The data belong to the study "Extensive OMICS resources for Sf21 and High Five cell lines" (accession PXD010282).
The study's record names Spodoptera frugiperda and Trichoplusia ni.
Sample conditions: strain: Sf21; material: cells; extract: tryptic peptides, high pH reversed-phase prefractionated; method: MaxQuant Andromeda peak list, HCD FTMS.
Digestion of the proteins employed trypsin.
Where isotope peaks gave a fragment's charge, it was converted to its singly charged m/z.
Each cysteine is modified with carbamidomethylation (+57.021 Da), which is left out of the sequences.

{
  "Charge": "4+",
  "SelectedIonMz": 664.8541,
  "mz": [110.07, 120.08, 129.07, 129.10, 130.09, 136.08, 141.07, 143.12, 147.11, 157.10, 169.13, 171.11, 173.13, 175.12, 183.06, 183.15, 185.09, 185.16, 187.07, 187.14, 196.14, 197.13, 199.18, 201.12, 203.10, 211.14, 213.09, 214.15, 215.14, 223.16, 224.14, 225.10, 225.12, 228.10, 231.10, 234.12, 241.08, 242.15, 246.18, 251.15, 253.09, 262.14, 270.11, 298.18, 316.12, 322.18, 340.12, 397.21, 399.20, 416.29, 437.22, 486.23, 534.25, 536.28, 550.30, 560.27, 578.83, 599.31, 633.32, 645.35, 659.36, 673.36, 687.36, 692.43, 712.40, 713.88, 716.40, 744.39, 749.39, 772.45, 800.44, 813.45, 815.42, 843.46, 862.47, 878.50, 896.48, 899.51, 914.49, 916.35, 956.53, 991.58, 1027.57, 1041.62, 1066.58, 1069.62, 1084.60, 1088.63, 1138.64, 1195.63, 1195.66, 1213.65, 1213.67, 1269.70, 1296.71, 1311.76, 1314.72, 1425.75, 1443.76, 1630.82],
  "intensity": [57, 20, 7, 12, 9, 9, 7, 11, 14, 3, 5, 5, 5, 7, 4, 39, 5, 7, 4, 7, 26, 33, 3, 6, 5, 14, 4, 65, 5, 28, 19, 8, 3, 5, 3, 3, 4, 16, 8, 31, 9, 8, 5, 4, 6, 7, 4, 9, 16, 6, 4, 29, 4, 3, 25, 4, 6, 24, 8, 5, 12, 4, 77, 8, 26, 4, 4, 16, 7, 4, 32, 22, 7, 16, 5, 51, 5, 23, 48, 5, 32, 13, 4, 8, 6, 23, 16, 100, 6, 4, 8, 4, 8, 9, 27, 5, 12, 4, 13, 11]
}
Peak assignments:
immonium H: 110.07
y1-H2O+: 129.10
y1-NH3+: 130.09
internal GL-CO: 143.12
y1+: 147.11
internal VG: 157.10
internal GL: 171.11
internal LS-CO: 173.13
internal TT-H2O: 185.09
internal EG: 187.07
internal IT-CO: 187.14
internal IT-H2O: 197.13
internal LS: 201.12
internal TT: 203.10
internal TE-H2O: 213.09
internal IT: 215.14
a2+: 223.16
internal SH: 225.10
internal TE: 231.10
b2+: 251.15
internal DH: 253.09
y2+: 262.14
internal EEG: 316.12
internal SHD: 340.12
y3+: 399.20
internal ALDH: 437.22
y4+: 486.23
b5+: 550.30
b11++: 578.83
y5+: 599.31
a6+: 659.36
b6+: 687.36
y6+: 712.40
a7+: 772.45
b7+: 800.44
y7+: 813.45
b16++: 815.42
y8-H2O+: 896.48
b8+: 899.51
y8+: 914.49
b9+: 956.53
y9+: 1027.57
a10+: 1041.62
b10+: 1069.62
y10+: 1084.60
b11-H2O+: 1138.64
y11-H2O+: 1195.63
b12-H2O+: 1195.66
y11+: 1213.65
b12+: 1213.67
b13-H2O+: 1296.71
b13+: 1314.72
b14-H2O+: 1425.75
b14+: 1443.76
Interpretation: HIALDHLVGLSGTEEGITTLLSHDK
Confidence: 99%
Modified residues: none | Molecular formula: C116H190N32O39 | Monoisotopic mass: 2655.3868 Da | Error: +0.2 ppm | Matched intensity: 58% | Bonds covered: 21 of 24 | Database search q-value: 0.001 | Precursor neutral mass: 2655.387 Da